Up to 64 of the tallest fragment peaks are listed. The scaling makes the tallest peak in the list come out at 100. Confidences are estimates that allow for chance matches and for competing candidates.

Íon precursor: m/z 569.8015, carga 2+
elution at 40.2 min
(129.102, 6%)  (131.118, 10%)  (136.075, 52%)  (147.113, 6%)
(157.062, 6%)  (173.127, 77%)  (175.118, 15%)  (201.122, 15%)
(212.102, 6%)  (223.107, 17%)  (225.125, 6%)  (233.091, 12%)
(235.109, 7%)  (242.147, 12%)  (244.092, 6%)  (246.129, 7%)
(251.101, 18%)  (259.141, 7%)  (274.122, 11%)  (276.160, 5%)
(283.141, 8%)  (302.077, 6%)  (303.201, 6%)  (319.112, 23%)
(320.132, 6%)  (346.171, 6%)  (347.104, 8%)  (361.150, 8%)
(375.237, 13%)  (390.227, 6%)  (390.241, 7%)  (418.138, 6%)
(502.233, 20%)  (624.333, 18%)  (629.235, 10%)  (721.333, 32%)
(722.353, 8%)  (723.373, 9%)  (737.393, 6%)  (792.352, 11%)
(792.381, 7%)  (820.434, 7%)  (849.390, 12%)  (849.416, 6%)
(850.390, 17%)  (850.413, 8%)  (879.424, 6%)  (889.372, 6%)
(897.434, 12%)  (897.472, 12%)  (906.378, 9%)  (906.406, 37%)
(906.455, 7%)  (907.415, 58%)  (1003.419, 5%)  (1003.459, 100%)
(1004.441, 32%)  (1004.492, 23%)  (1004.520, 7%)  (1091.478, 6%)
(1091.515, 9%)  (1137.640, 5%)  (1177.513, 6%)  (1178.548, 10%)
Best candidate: LQC[Carbamidomethyl]LSFSGVK
Probability correct: 0.90
Could also be: n/a
PTMs: carbamidomethylation on C3; Elemental formula: C50H83N13O15S; Theoretical neutral mass: 1137.5852 Da; Error: +2.8 ppm; Intensity explained: 9%; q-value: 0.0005; Species: Mus musculus; Neutral mass: 1137.588 Da; Stretches of unproven order: L1-Q2, C3-L4, S5-F6, G8-V9
Identified fragments: 147.113 (y1) | 303.201 (y3) | 390.241 (y4) | 624.333 (y6) | 897.434 (y8) | 242.147 (b2) | 129.102 (y1-H2O) | 879.424 (y8-H2O) | 225.125 (b2-NH3)

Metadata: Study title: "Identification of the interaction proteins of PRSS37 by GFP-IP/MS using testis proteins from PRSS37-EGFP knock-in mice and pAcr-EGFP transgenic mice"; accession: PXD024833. Sample from Mus musculus. The sample: material: testis; genotype: PRSS37-EGFP knock-in heterozygous; extract: anti-GFP immunoprecipitation. The protease used was trypsin. The mass spectrometer used for acquisition was TripleTOF 5600.